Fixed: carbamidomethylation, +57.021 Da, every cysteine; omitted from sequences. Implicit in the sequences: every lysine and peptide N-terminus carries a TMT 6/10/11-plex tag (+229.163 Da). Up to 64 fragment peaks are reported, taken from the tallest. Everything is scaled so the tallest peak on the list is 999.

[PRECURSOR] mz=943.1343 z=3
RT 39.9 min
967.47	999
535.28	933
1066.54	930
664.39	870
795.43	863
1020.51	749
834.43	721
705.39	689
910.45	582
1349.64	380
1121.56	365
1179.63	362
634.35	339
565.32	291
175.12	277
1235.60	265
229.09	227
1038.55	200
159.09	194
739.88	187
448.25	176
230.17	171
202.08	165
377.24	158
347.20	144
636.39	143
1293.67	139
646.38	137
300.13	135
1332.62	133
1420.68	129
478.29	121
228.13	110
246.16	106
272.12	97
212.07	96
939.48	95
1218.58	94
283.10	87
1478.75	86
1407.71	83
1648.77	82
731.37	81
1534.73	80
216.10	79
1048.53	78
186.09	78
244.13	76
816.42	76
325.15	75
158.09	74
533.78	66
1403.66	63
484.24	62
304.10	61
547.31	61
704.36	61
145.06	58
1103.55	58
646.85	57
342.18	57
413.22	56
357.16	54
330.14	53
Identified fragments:
ion	m/z
y1 +R	175.12
y2 +A	246.16
y8	910.45
y9 +G	967.47
y9²⁺	484.24
y13	1293.67
y14 +N	1407.71
y14²⁺	704.36
y15 +A	1478.75
y15²⁺	739.88
b1 +F	377.24
b10	1349.64
b11 +A	1420.68
b12 +N	1534.73
y1-NH3	158.09
y15-NH3²⁺	731.37
b10-NH3	1332.62
b11-NH3	1403.66
tag ion	230.17
Candidate sequences:
* FGLPCTITN(deam)DANAAAIGEM(ox)LFGAAR [0.30]
Measured neutral mass: 2826.381 Da

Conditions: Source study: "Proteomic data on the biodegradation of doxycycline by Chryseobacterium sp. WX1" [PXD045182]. Sample origin: Chryseobacterium sp. P567. Conditions of this sample: strain: WX1; material: cells; time: 24 h; medium: doxycycline degradation medium. Digestion protease: trypsin. Data were collected with HCD fragmentation on Orbitrap Exploris 480.